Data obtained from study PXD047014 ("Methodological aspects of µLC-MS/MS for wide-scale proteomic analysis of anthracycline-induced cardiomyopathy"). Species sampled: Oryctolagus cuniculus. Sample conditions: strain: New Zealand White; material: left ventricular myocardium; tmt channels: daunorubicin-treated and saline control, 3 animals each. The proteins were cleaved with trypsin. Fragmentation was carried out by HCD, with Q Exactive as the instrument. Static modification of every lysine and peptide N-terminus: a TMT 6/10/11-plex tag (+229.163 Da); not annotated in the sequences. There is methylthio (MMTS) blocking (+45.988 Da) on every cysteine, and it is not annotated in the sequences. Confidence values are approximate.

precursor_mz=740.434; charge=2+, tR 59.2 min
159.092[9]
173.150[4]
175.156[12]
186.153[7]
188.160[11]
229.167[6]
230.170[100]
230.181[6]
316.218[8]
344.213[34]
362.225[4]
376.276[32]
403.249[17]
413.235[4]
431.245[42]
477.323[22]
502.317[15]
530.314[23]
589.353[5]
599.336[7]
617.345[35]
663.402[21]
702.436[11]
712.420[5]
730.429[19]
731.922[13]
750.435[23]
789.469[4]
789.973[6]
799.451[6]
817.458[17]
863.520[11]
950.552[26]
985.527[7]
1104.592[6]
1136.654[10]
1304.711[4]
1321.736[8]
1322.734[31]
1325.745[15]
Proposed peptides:
- NSVSLSWTK, 99%
Elemental formula: C61[13C]8H112N14[15N]2O19
Theoretical neutral mass: 1478.8499 Da
Share of listed intensity explained: 83%
Bonds covered: 8 of 8
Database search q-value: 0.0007
Observed mass: 1478.853 Da
Order not fixed by the main ion series: none
Annotated peaks: immonium W 159.092, tag ion 230.170, a1 316.218, b1 344.213, y1 376.276, a2 403.249, b2-18 413.235, b2 431.245, y2 477.323, a3 502.317, b3 530.314, a4 589.353, b4-18 599.336, b4 617.345, y3 663.402, a5 702.436, b5-18 712.420, b5 730.429, prec-17^2 731.922, y4 750.435, a6 789.469, b6-18 799.451, b6 817.458, y5 863.520, y6 950.552, b7-18 985.527, b8 1104.592, y8 1136.654